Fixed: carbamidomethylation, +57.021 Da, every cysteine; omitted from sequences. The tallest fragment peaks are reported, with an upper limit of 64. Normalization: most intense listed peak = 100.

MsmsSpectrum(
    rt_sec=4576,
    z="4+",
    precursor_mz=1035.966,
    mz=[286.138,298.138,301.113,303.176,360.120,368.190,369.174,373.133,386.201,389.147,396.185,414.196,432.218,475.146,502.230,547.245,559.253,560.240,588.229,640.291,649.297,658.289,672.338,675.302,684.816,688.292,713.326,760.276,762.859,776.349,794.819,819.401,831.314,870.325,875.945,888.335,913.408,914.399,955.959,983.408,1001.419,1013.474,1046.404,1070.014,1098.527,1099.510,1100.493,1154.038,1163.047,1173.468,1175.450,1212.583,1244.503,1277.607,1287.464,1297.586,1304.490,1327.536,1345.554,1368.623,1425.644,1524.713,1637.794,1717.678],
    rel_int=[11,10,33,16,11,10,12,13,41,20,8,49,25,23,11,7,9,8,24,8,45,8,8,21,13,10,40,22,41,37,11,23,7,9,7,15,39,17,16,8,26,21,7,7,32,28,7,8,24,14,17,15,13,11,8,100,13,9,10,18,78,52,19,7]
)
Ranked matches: {"AGGDLPM[Oxidation]DDIGDATNEEVEGLDCLIVGAPTWHTGADEQR": "high"}
Calculated monoisotopic mass: 4139.8324 Da
Matched intensity: 83%
Source protein: Flavodoxin-like domain-containing protein (PTTT1_LOCUS35102, A0A8J9X989)
Protein positions: 60-98
Measured neutral mass: 4139.835 Da
Order taken from the database: A1-D4, P6-M7, G11-D12, N15-E17, P29-W31, G34-A35, Q38-R39
Peak labels:
  1297.586 y11
  1425.644 y13
  1524.713 y14
  414.196 b5
  649.297 y11++
  386.201 a5
  762.859 y14++
  713.326 y13++
  913.408 y8
  776.349 y7
  301.113 b4
  1098.527 y20++
  1001.419 b10
  432.218 y3
  1163.047 y21++
  588.229 int(PM[Oxidation]DDI)
  475.146 int(PM[Oxidation]DD)
  819.401 y15++
  675.302 y6
  1013.474 y18++
  389.147 int(LDC)
  1637.794 y15
  1368.623 y12
  303.176 y2
  955.959 y17++
  1212.583 y22++
  888.335 b9
  1173.468 b12
  1244.503 b13
  684.816 y12++
  373.133 int(NEE)
  360.120 int(PM[Oxidation]D)
  502.230 int(LDCL)
  286.138 int(GDL)
  1345.554 b14
  870.325 b9-H2O
  1327.536 b14-H2O
  640.291 y11-H2O++
  658.289 b7
  983.408 b10-H2O
  1154.038 y21-H2O++
  396.185 b5-H2O
  1070.014 y19++
  875.945 y16++
  1717.678 b17
  547.245 y4

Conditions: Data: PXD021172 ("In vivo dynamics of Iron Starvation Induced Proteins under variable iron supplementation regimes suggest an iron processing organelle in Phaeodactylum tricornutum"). Organism of origin: Phaeodactylum tricornutum. Experimental condition: material: cells. The proteins had been digested by trypsin. Acquisition instrument: Q Exactive Plus.